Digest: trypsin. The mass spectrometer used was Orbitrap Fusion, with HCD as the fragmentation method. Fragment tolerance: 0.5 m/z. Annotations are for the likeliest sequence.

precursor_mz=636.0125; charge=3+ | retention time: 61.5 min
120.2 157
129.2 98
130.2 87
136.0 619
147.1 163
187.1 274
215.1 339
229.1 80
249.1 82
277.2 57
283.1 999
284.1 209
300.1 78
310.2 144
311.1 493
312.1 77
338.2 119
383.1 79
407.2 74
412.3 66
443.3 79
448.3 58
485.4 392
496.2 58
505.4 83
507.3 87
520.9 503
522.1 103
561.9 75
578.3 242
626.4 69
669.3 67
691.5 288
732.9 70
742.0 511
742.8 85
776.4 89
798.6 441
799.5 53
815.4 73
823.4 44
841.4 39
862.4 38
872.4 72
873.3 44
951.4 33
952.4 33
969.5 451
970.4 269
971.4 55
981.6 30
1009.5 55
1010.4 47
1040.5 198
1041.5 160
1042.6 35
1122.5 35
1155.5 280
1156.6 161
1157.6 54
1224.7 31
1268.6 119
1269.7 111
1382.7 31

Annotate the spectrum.
y(1) at 147.1; y(3) at 407.2; y(6) at 815.4; y(7) at 872.4; y(8) at 969.5; y(8)^2 at 485.4; y(9) at 1040.5; y(9)^2 at 520.9; y(10) at 1155.5; y(10)^2 at 578.3; y(11) at 1268.6; y(12)^2 at 691.5; y(13)^2 at 742.0; y(14)^2 at 798.6; b(2) at 311.1; y(8)-17 at 952.4; y(13)-18^2 at 732.9; a(2) at 283.1; imm Y at 136.0; y(7) 13C at 873.3; y(8) 13C at 970.4; y(9) 13C at 1041.5; y(10) 13C at 1156.6; y(11) 13C at 1269.7

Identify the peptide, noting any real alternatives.
FYITIIDAPGHRDFIK
Conf.: 0.99
Alternative assignments: none close

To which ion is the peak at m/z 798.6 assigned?
mz=798.6; ion=y(14)^2; description=the last 14 residues (ITIIDAPGHRDFIK), charge 2+

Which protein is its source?
Elongation factor 1-alpha, oocyte form (eef1ao, P17507), residues 85 to 100.

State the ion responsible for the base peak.
m/z 283.1 is assigned as a(2), that is, the first 2 residues (FY), charge 1+, minus CO.

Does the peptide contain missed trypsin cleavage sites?
1; cleavage was missed after R12.